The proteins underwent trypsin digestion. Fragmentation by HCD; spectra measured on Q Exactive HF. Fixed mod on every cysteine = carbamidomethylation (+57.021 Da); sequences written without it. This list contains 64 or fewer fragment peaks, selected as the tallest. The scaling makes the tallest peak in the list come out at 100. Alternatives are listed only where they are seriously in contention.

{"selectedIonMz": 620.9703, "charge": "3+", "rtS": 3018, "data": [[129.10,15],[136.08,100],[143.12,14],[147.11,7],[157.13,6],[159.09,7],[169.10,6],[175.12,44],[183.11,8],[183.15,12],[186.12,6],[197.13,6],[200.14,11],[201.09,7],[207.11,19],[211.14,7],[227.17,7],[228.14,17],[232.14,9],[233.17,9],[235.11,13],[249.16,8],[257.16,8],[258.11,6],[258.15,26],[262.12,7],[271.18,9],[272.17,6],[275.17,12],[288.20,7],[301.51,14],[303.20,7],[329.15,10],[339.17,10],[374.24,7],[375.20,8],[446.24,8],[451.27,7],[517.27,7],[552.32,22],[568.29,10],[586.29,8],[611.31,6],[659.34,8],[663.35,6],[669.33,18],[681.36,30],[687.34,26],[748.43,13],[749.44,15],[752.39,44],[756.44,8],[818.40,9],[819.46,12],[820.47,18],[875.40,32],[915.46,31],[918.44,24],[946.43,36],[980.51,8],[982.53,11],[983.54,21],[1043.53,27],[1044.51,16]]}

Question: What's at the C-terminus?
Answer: Residue: arginine (R).

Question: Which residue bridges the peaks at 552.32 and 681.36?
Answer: A gap of 129.04 fits glutamate (E), residue mass 129.04.

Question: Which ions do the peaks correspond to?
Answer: Y immonium 136.08 | y1 175.12 | int. AE 201.09 | int. AY-CO 207.11 | int. AY 235.11 | y2-NH3 271.18 | y2 288.20 | b3 329.15 | y3 451.27 | y4 552.32 | b6-H2O 568.29 | b6 586.29 | a7 659.34 | y5-H2O 663.35 | b7-H2O 669.33 | y5 681.36 | b7 687.34 | y6 752.39 | b9 875.40 | y7 915.46 | a10 918.44 | b10 946.43 | y9 1043.53

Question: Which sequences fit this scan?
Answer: RGDIGSTMGAYAETYLR - 0.99
Another precursor seems to contribute: SGIYAFNLVQK (2+, m/z 620.34): y1 147.11 | b3 258.15 | y2 275.17 | y3 374.24 | y6 748.43 | y8 982.53